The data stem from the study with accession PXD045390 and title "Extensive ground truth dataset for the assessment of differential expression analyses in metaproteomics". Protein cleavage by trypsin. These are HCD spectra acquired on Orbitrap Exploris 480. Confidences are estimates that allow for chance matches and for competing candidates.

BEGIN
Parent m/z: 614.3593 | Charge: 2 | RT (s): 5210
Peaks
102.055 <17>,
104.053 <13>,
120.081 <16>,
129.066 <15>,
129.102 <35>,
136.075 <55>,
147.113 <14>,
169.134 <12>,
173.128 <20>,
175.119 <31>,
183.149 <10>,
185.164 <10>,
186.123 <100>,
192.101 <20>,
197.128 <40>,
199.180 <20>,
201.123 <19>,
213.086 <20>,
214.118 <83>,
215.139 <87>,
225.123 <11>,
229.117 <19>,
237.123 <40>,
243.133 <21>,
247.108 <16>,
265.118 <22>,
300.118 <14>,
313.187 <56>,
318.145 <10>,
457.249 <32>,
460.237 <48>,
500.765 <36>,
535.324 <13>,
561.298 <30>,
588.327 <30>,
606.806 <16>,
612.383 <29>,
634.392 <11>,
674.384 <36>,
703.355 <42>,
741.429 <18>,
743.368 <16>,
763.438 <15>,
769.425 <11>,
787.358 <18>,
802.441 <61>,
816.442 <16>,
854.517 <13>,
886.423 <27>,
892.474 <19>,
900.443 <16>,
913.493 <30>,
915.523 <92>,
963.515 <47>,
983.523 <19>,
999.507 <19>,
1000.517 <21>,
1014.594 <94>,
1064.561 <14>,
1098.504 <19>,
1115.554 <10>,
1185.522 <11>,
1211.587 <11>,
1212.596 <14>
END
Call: NVVLQLTGVER (prob. 99%)
Calculated mass: 1226.6983 Da
Precursor mass error: +4.7 ppm
Precursor neutral mass: 1226.704 Da
Interpreted peaks:
102.055 → imm E
175.119 → y(1)
186.123 → a(2)
214.118 → b(2)
313.187 → b(3)
561.298 → y(5)
674.384 → y(6)
802.441 → y(7)
915.523 → y(8)
1014.594 → y(9)
Likely co-fragmented peptide: EIIDAELRSDVPDSPIDKGPMR (4+), giving b(2) 243.133, y(4) 460.237, y(5) 588.327, y(6) 703.355, y(7) 816.442, y(8) 913.493, y(9) 1000.517, y(10) 1115.554, y(11) 1212.596